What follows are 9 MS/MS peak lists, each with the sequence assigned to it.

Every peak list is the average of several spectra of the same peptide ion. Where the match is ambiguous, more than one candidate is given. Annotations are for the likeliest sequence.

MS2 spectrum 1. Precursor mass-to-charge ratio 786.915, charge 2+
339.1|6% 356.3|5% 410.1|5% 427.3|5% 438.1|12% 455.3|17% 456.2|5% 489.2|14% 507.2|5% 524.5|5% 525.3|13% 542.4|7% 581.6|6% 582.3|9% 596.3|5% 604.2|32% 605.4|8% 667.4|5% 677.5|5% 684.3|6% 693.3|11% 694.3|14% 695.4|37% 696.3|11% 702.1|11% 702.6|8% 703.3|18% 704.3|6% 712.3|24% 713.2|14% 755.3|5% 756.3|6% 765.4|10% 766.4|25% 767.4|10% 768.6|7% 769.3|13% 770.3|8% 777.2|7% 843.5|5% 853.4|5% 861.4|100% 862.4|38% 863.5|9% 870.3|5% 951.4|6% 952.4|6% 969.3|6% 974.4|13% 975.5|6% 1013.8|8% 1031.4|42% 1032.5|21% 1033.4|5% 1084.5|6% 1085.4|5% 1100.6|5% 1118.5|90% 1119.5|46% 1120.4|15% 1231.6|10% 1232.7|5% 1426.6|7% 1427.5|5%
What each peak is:
489.2 y4
604.2 y5 +D
703.3 y6 +V
861.4 y8 +AS
974.4 y9 +I
1031.4 y10 +G
1118.5 y11 +S
1231.6 y12 +I
702.1 y14++ +GN
455.3 b5
712.3 b8 +SGI
870.3 b10 +AS
1084.5 b12 +VD
1426.6 b15 +DQV
843.5 y8-H2O
507.2 y10-H2O++
1100.6 y11-H2O
438.1 b5-NH3
525.3 b6-NH3
582.3 b7-NH3
694.3 b8-H2O
695.4 b8-NH3
765.4 b9-H2O
766.4 b9-NH3
853.4 b10-NH3
951.4 b11-H2O
427.3 a5
684.3 a8
755.3 a9
456.2 b5 iso1
696.3 b8-NH3 iso1
704.3 y6 iso1
713.2 b8 iso1
767.4 b9-NH3 iso1
862.4 y8 iso1
975.5 y9 iso1
1032.5 y10 iso1
1085.4 b12 iso1
1119.5 y11 iso1
1232.7 y12 iso1
1427.5 b15 iso1
Top hit: AVGNISGIASVDDQVK
Confidence: 99%
Calculated mass: 1571.8155 Da
Cleavages seen: 10 of 15
Taxon: Escherichia coli

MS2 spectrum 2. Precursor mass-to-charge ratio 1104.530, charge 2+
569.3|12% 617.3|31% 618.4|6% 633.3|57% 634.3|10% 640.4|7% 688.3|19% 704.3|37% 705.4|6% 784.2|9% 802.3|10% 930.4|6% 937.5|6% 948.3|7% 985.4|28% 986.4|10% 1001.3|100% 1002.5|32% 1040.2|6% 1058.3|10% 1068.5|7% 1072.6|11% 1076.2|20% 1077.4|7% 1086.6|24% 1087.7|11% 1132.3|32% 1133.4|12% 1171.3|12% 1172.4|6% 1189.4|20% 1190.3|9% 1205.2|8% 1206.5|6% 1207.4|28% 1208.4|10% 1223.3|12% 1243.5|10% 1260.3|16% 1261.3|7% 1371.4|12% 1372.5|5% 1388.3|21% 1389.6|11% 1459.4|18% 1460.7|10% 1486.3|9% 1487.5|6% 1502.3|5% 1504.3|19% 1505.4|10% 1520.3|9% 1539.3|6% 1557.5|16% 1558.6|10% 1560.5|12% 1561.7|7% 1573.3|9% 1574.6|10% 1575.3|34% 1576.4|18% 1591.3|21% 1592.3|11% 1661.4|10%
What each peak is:
633.3 y5
704.3 y6 +A
1001.3 y9 +PSL
1132.3 y10 +M
1260.3 y11 +Q
1388.3 y12 +Q
1459.4 y13 +A
1560.5 y14 +T
1661.4 y15 +T
948.3 b10
1076.2 b11 +Q
1207.4 b12 +M
1504.3 b15 +PSL
1575.3 b16 +A
1371.4 y12-NH3
1058.3 b11-H2O
1189.4 b12-H2O
1486.3 b15-H2O
1557.5 b16-H2O
634.3 y5 iso1
705.4 y6 iso1
1133.4 y10 iso1
1190.3 b12-H2O iso1
1208.4 b12 iso1
1261.3 y11 iso1
1372.5 y12-NH3 iso1
1505.4 b15 iso1
1558.6 b16-H2O iso1
1561.7 y14 iso1
1576.4 b16 iso1
Top hit: AETSSATTAQQMPSLAPM[Oxidation]LEK
Confidence: 90%
Calculated mass: 2207.0450 Da
Cleavages seen: 9 of 20
Taxon: Escherichia coli

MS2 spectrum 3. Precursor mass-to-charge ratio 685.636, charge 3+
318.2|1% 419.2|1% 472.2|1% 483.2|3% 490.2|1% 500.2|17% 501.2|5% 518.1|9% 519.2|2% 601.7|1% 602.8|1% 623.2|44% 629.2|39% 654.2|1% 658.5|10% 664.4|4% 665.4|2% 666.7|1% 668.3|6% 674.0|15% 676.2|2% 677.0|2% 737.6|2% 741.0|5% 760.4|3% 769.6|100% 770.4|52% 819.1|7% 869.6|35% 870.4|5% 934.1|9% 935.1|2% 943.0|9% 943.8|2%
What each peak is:
741.0 y12++
769.6 y13++ +G
819.1 y14++ +V
869.6 y15++ +T
943.0 y16++ +M[Oxidation]
629.2 y16+++
518.1 b5
760.4 y13-H2O++
934.1 y16-H2O++
500.2 b5-H2O
501.2 b5-H2O iso1
519.2 b5 iso1
Top hit: GLM[Oxidation]TVGEM[Oxidation]SSTSLEHC[Carbamidomethyl]QR
Confidence: 90%
Calculated mass: 2053.8867 Da
Cleavages seen: 5 of 17
Taxon: Escherichia coli

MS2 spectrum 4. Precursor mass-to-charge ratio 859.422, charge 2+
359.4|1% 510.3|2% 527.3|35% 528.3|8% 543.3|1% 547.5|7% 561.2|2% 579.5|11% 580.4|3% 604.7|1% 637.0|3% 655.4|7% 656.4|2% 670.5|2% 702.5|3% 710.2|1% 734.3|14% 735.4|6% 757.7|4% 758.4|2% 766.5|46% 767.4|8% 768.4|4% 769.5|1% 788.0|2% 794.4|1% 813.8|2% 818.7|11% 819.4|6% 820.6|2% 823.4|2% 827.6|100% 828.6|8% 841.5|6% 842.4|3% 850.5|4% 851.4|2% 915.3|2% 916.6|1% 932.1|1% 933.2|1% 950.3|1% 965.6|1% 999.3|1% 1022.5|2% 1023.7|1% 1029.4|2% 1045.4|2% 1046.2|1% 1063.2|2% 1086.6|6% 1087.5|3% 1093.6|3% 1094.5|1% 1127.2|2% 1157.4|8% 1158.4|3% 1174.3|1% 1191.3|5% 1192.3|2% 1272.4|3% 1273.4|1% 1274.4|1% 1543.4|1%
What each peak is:
527.3 y5
655.4 y6 +K
915.3 y8 +M[Oxidation]L
1086.6 y10 +GN
1157.4 y11 +A
579.5 y11++
1272.4 y12 +D
637.0 y12++
702.5 y13++ +M
766.5 y15++ +GA
1063.2 b11
1191.3 b12 +K
1045.4 b11-H2O
850.5 p-H2O++
528.3 y5 iso1
656.4 y6 iso1
1087.5 y10 iso1
1158.4 y11 iso1
1192.3 b12 iso1
1273.4 y12 iso1
Top hit: ADGAMDAGNM[Oxidation]LKPALAR
Confidence: 99%
Calculated mass: 1716.8287 Da
Cleavages seen: 8 of 16
Taxon: Escherichia coli

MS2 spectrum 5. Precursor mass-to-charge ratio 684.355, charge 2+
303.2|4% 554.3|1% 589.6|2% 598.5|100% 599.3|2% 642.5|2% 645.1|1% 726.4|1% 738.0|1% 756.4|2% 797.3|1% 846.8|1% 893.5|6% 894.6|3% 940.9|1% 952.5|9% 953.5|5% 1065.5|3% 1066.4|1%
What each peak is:
303.2 y2 +QR
952.5 y8
598.5 y10++ +SR
726.4 b7
1065.5 b10 +PLE
953.5 y8 iso1
1066.4 b10 iso1
Top hit: GDSRPVNPLEQR
Confidence: 90%
Calculated mass: 1366.6953 Da
Cleavages seen: 4 of 11
Taxon: Escherichia coli

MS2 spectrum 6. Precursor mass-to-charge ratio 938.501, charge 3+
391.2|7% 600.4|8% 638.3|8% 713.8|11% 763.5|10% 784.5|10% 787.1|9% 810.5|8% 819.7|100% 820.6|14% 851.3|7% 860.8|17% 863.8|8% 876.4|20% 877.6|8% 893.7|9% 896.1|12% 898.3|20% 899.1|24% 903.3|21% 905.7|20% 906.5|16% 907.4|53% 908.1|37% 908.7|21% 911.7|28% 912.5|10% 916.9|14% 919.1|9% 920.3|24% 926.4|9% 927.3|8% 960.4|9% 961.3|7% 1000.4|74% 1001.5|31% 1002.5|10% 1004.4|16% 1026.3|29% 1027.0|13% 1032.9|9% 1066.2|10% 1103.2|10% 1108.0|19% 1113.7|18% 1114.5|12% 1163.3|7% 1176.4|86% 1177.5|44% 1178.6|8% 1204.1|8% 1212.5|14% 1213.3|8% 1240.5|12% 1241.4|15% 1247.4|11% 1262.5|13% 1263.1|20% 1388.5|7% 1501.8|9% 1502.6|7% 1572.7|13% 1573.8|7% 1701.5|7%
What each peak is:
391.2 y3 +PFK
903.3 y9
1000.4 y10 +P
1113.7 y11 +L
1241.4 y12 +K
713.8 y14++ +LA
819.7 y16++ +PD
905.7 y18++ +GD
1026.3 y20++ +IQ
1108.0 y21++ +Y
784.5 y22+++ +H
1240.5 y23++ +E
600.4 b5
876.4 b7 +YI
1004.4 b8 +Q
1388.5 b12
1572.7 b14 +LA
787.1 b14++
851.3 b15++ +K
907.4 b16++ +L
1212.5 b23++
810.5 y16-H2O++
960.4 y19-H2O++
898.3 b16-H2O++
877.6 b7 iso1
1001.5 y10 iso1
1114.5 y11 iso1
1573.8 b14 iso1
Top hit: AYVEHYIQGDPDLAKLPVLSAAAPFK
Confidence: 99%
Calculated mass: 2812.4800 Da
Cleavages seen: 13 of 25
Taxon: Escherichia coli

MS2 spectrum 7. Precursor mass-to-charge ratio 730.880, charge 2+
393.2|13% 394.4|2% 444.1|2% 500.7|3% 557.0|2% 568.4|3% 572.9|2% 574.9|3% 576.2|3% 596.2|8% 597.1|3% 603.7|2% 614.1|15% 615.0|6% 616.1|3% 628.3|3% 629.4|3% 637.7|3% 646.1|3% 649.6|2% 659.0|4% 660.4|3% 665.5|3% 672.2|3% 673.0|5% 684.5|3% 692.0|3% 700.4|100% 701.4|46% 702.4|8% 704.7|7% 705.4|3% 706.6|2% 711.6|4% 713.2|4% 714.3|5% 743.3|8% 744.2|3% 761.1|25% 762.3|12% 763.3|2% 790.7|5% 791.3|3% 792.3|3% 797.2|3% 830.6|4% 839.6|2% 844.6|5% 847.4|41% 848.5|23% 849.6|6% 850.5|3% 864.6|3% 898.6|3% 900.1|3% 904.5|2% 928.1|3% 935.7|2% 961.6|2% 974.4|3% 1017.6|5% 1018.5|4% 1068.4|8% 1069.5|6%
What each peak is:
393.2 y3 +FAR
700.4 y6 +PPI
847.4 y7 +F
1017.6 y9 +GL
444.1 b5
614.1 b7 +GL
761.1 b8 +F
1068.4 b11 +PPI
596.2 b7-H2O
743.3 b8-H2O
394.4 y3 iso1
597.1 b7-H2O iso1
615.0 b7 iso1
701.4 y6 iso1
744.2 b8-H2O iso1
848.5 y7 iso1
1018.5 y9 iso1
1069.5 b11 iso1
Top hit: AAADDGLFPPIFAR
Confidence: 90%
Calculated mass: 1459.7460 Da
Cleavages seen: 4 of 13
Taxon: Escherichia coli

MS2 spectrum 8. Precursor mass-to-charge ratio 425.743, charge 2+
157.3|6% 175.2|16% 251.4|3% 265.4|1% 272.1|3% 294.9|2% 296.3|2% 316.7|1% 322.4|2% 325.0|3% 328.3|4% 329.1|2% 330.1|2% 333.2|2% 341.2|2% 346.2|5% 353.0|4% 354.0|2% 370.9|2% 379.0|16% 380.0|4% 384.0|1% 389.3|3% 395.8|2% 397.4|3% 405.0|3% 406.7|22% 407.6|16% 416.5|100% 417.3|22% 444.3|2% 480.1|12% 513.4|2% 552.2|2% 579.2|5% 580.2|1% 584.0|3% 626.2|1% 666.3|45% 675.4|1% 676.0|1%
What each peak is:
175.2 y1 +R
379.0 y3 +GF
480.1 y4 +T
579.2 y5 +V
666.3 y6 +S
272.1 b3 +AIS
353.0 b4-H2O
416.5 p-H2O++
380.0 y3 iso1
580.2 y5 iso1
Top hit: AISVTGFR
Confidence: 99%
Calculated mass: 849.4709 Da
Cleavages seen: 5 of 7
Taxon: Escherichia coli

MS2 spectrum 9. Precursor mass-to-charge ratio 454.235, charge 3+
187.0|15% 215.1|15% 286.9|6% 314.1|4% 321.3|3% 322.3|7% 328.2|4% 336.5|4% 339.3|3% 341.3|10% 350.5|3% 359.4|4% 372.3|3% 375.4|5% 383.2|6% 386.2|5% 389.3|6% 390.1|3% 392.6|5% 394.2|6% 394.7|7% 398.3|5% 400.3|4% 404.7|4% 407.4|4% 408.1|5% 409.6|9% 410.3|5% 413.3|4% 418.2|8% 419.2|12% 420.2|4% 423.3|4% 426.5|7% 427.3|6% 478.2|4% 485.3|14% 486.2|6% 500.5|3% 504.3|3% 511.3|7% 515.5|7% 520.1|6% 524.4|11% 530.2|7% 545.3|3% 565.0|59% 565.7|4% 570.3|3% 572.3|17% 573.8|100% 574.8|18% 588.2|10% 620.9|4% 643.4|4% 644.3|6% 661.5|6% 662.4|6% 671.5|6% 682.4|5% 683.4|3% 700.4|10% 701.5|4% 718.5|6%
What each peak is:
485.3 y3 +YFR
572.3 y4 +S
700.4 y6 +GA
524.4 y9++ +SFL
573.8 y10++ +V
215.1 b2 +DV
718.5 b7
565.0 y10-H2O++
383.2 b4-H2O
486.2 y3 iso1
701.5 y6 iso1
Top hit: DVVSFLGASYFR
Confidence: 99%
Calculated mass: 1359.6823 Da
Cleavages seen: 6 of 11
Taxon: Escherichia coli

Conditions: The sample was prepared from Escherichia coli. Fragmentation was done with CID. Expect fragment mass errors of up to 0.5 m/z.